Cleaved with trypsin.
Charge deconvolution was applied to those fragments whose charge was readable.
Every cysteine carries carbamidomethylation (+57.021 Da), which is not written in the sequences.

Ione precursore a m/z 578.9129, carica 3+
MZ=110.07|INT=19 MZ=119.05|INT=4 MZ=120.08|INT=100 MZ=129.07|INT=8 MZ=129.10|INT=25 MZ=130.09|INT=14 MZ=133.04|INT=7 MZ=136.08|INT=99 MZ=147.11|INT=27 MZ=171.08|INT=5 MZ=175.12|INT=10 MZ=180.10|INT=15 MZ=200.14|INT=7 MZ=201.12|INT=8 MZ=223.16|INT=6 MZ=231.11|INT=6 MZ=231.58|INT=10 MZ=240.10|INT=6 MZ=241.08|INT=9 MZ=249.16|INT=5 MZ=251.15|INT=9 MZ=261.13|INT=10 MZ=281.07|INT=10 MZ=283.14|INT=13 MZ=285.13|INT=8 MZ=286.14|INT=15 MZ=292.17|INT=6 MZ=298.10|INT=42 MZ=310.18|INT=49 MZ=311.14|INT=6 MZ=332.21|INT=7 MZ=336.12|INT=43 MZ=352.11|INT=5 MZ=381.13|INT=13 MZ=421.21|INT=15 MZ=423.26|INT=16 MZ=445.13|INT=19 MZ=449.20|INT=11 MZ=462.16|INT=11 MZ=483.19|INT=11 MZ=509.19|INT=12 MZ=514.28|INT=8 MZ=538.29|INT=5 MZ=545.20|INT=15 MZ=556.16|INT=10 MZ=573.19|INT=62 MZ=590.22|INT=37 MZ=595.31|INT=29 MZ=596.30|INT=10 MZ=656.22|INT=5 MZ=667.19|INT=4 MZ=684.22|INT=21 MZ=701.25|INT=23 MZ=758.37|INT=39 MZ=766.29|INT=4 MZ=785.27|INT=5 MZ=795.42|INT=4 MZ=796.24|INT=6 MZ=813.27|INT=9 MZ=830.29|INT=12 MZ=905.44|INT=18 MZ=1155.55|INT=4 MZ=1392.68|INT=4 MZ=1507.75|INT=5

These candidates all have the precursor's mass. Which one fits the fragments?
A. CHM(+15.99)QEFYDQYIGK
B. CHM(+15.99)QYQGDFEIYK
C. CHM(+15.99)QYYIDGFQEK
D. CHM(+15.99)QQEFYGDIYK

CHM(+15.99)QQEFYGDIYK, labeled D.

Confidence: 99%
Annotation:
110.07: Imm-H
120.08: Imm-F
129.10: y1-H2O
130.09: y1-NH3
133.04: a1
136.08: Imm-Y
147.11: y1
283.14: FY-CO internal
286.14: GDI internal
292.17: y2-H2O
298.10: b2
310.18: y2
311.14: FY internal
336.12: YGD internal
381.13: b3-CH4SO
423.26: y3
445.13: b3
483.19: FYGD internal
509.19: b4-CH4SO
538.29: y4
545.20: a4
556.16: b4-NH3
573.19: b4
590.22: b9-H2O++
595.31: y5
684.22: b5-NH3
701.25: b5
758.37: y6
766.29: b6-CH4SO
813.27: b6-NH3
830.29: b6
905.44: y7